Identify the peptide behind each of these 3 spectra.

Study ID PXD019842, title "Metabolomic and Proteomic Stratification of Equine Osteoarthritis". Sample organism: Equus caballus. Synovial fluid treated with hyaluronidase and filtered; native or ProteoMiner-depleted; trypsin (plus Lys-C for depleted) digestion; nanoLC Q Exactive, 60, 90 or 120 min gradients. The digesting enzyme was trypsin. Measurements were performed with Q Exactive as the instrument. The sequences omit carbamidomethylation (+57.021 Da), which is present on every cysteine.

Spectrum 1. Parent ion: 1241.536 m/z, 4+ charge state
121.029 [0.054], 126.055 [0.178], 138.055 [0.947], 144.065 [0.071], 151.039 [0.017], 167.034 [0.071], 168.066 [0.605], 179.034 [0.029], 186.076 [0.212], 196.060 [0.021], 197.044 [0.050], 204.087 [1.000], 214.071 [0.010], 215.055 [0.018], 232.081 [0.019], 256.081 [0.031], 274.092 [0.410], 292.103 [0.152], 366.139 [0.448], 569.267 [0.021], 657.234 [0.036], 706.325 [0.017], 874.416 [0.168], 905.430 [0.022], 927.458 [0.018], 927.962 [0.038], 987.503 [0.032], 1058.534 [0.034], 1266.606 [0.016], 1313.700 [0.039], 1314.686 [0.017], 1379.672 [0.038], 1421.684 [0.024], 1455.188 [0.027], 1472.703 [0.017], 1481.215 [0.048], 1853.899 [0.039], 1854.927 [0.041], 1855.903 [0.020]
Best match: N[Glycan:HexNAc4Hex5NeuAc2]ISEGFSGIPDNVDAALALPAHSYSGR - 90%
Modifications: an N-glycan of composition HexNAc4Hex5NeuAc2 on N1
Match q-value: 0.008
Order not fixed by the main ion series: N1-I9, P10-D14, A15-L17, P20-A21, S23-R27
Fragment annotation: 569.267 [y5], 706.325 [y6], 874.416 [y8], 987.503 [y9], 1058.534 [y10], 1313.700 [y13], 1853.899 [y18], 927.458 [y18++], 905.430 [b9], 138.055 [ox HexNAc fragment], 144.065 [ox HexNAc fragment], 168.066 [ox HexNAc-2H2O], 186.076 [ox HexNAc-H2O], 204.087 [ox HexNAc], 274.092 [ox NeuAc-H2O], 292.103 [ox NeuAc], 366.139 [ox HexHexNAc], 657.234 [ox HexHexNAcNeuAc], 1379.672 [Y0++], 1481.215 [Y1++], 927.962 [y18++ iso1]

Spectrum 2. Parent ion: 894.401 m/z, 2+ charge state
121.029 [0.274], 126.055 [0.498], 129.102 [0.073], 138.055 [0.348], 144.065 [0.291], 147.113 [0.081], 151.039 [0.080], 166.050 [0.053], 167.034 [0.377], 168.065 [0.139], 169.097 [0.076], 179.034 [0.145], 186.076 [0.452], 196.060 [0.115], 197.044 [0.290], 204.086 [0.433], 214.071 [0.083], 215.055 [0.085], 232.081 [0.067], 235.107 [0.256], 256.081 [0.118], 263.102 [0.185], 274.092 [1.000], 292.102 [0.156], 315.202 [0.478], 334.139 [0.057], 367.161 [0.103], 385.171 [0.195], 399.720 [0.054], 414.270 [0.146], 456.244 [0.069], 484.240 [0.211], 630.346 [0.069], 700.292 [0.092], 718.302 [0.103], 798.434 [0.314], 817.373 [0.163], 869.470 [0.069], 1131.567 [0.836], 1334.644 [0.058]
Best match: DFAPAS[Glycan:O-HexNAc1Hex1NeuAc1]EVPAK - 90%
Modifications: O-linked sugar of composition HexNAc1Hex1NeuAc1 on S6
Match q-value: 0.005
Order not fixed by the main ion series: D1-F2, P4-A5, S6-E7, P9-A10
Fragment annotation: 147.113 [y1], 315.202 [y3], 414.270 [y4], 630.346 [y6], 798.434 [y8], 399.720 [y8++], 869.470 [y9], 263.102 [b2], 334.139 [b3], 718.302 [b7], 817.373 [b8], 129.102 [y1-H2O], 700.292 [b7-H2O], 235.107 [a2], 138.055 [ox HexNAc fragment], 144.065 [ox HexNAc fragment], 168.065 [ox HexNAc-2H2O], 186.076 [ox HexNAc-H2O], 204.086 [ox HexNAc], 274.092 [ox NeuAc-H2O], 292.102 [ox NeuAc], 1131.567 [Y0], 1334.644 [Y1], 169.097 [AP internal], 385.171 [PASE internal], 484.240 [PASEV internal]

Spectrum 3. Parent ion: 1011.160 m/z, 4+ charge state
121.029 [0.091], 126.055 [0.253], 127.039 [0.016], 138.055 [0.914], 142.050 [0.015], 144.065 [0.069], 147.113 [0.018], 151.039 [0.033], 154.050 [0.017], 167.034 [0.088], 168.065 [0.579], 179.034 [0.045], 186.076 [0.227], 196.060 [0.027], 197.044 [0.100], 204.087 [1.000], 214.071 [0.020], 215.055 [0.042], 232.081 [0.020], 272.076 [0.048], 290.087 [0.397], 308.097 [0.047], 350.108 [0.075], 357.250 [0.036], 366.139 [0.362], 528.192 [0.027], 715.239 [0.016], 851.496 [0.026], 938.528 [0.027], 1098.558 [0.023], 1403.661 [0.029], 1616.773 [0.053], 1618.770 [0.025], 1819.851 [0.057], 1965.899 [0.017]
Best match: N[Glycan:HexNAc5Hex4Fuc1NeuGc2]VSSMCSPNSPVPIK at M+1 - 90%
Modifications: an N-glycan of composition HexNAc5Hex4Fuc1NeuGc2 on N1
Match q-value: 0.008
Order not fixed by the main ion series: N1-V2, S3-M5, P8-V12, P13-I14
Fragment annotation: 147.113 [y1], 357.250 [y3], 851.496 [y8], 938.528 [y9], 1098.558 [y10], 1403.661 [y13], 138.055 [ox HexNAc fragment], 144.065 [ox HexNAc fragment], 168.065 [ox HexNAc-2H2O], 186.076 [ox HexNAc-H2O], 204.087 [ox HexNAc], 290.087 [ox NeuGc-H2O], 308.097 [ox NeuGc], 366.139 [ox HexHexNAc], 528.192 [ox Hex2HexNAc], 1616.773 [Y0], 1819.851 [Y1], 1965.899 [Y1+Fuc]